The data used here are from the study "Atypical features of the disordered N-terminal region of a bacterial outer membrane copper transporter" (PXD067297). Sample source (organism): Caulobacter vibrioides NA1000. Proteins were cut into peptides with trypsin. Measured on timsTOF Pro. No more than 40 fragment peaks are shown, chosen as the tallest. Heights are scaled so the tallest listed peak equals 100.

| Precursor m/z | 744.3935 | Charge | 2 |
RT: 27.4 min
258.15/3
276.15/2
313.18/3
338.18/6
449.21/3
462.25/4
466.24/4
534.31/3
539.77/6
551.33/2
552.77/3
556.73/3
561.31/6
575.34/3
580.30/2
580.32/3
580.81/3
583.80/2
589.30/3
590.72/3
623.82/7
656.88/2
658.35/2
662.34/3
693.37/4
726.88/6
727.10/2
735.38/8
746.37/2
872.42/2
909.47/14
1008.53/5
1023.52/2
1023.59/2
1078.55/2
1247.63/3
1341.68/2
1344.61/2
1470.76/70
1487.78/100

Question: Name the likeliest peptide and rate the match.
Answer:
- QLSHLGGYGLSVEK (99%)

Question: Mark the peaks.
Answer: 276.15 y2; 462.25 y4; 575.34 y5; 909.47 y9; 580.30 y11(2+); 623.82 y12(2+); 466.24 b4; 693.37 b7; 1341.68 b13; 258.15 y2-H2O; 449.21 b4-NH3; 561.31 b5-H2O; 338.18 b7-H2O(2+); 1008.53 b10-H2O; 662.34 b13-H2O(2+); 735.38 precursor-H2O(2+); 1487.78 precursor

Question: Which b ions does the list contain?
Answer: b4, b7 and b13.

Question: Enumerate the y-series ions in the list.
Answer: y2, y4, y5, y9, y11 and y12.

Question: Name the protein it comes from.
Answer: Dihydrolipoyl dehydrogenase (CCNA_01805, A0A0H3C955), residues 62 to 75.

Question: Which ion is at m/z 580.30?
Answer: The peak at m/z 580.30 is y11(2+): the last 11 residues (HLGGYGLSVEK), charge 2+.